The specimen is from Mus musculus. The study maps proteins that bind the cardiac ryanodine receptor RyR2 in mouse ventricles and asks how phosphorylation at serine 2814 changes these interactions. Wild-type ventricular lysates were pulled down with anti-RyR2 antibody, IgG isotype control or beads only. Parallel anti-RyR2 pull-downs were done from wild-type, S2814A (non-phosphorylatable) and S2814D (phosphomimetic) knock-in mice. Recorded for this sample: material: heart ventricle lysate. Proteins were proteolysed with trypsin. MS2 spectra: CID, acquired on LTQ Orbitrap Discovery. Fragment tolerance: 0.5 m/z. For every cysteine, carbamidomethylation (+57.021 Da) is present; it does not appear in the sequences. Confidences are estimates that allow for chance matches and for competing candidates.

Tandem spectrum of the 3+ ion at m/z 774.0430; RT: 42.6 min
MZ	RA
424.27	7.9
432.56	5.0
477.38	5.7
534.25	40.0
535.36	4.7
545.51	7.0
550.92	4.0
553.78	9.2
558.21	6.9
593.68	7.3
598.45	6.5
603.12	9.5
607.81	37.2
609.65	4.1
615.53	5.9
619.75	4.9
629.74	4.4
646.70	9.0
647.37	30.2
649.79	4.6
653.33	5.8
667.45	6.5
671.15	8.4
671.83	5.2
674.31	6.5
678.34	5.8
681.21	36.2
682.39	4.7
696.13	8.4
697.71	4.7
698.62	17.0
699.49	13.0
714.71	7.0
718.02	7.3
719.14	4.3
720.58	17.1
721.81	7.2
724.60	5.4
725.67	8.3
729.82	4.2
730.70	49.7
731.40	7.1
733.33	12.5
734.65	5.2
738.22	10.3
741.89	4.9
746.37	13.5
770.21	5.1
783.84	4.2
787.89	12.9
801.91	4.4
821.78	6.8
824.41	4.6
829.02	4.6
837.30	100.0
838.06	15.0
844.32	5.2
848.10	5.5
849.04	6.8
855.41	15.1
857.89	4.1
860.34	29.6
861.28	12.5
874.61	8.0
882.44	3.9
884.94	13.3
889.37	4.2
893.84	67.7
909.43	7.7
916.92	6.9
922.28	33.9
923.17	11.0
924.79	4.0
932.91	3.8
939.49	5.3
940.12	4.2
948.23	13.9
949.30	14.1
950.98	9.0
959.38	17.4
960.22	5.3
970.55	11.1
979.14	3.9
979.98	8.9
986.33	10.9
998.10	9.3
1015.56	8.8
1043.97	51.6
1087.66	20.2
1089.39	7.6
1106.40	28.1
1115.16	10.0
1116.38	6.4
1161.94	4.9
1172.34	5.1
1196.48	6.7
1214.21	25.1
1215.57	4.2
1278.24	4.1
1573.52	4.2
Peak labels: 534.25 -> y6+; 647.37 -> y7+ +L; 746.37 -> y8+ +V; 860.34 -> y9+ +N; 959.38 -> y10+ +V; 1106.40 -> y11+ +M[+15.9949]; 553.78 -> y11++; 603.12 -> y12++ +V; 733.33 -> y14++ +ME; 855.41 -> b8+; 986.33 -> b9+ +M; 607.81 -> b11++ +EV; 681.21 -> b12++ +M[+15.9949]; 730.70 -> b13++ +V; 787.89 -> b14++ +N; 837.30 -> b15++ +V; 893.84 -> b16++ +L; 922.28 -> b17++ +G; 950.98 -> b18++ +G; 1043.97 -> b20++ +GE; 1087.66 -> b21++ +S; 738.22 -> b7-H2O+; 1196.48 -> b11-H2O+; 884.94 -> b16-H2O++; 970.55 -> b19-H2O++; 535.36 -> y6+ M+1; 861.28 -> y9+ M+1; 960.22 -> y10+ M+1
Call: ALGM[+15.9949]HETVMEVM[+15.9949]VNVLGGGESK
Certainty: 0.98
Modifications: oxidation on M4 and oxidation on M12; Precursor error: +7.0 ppm; Backbone bonds with an ion: 13 of 21; Neutral mass: 2319.107 Da; Stretches of unproven order: A1-V8, G19-E20